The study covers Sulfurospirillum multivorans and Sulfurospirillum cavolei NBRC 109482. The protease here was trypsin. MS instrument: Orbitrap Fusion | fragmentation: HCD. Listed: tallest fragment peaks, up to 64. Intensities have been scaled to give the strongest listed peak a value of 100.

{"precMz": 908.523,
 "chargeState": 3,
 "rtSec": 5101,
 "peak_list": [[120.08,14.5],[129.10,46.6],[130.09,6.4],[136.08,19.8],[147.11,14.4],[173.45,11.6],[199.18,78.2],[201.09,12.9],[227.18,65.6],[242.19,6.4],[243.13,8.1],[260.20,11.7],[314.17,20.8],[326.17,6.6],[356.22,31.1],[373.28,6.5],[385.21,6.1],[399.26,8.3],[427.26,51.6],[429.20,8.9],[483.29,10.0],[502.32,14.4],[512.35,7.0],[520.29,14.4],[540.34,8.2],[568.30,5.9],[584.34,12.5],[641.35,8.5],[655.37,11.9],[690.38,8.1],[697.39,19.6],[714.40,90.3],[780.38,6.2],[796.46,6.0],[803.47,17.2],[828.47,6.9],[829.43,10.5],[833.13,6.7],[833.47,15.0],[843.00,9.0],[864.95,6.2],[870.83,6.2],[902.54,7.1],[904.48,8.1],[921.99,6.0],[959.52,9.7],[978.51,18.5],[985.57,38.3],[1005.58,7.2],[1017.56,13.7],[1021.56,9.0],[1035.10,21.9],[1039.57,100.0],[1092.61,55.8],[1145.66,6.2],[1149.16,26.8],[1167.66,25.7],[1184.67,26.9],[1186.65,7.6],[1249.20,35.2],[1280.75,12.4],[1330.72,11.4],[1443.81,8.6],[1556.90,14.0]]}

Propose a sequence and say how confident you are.
LLEAIDVGIDKYLIKPIDPDELLK
How sure: high
Lower-ranked matches: n/a

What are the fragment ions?
129.10: y1-H2O; 130.09: y1-NH3; 136.08: imm. Y; 147.11: y1; 199.18: a2; 201.09: internal EA; 227.18: b2; 242.19: y2-H2O; 243.13: internal LE; 260.20: y2; 314.17: internal LEA; 326.17: internal PID; 356.22: b3; 373.28: y3; 385.21: internal IDVG; 399.26: a4; 427.26: b4; 429.20: internal EAID; 502.32: y4; 512.35: a5; 520.29: y9 2+; 540.34: b5; 568.30: internal PDELL; 584.34: b11 2+; 655.37: b6; 714.40: y6; 829.43: y7; 833.13: y22 3+; 833.47: y22 3+ iso1; 843.00: b15 2+; 870.83: y23 3+; 985.57: y17 2+; 1005.58: b18 2+; 1021.56: b10-H2O; 1035.10: y18 2+; 1039.57: b10; 1092.61: y19 2+; 1149.16: y20 2+; 1167.66: b11; 1184.67: y21 2+; 1249.20: y22 2+; 1280.75: y11; 1330.72: b12; 1443.81: b13; 1556.90: b14
Probable second peptide in the scan: GNDGQRPNKVPFSFAILNPSASFGGLYVPENLPK, 4+, precursor 908.47. Ions: 697.39: y6; 796.46: y7; 959.52: y8; 1186.65: y11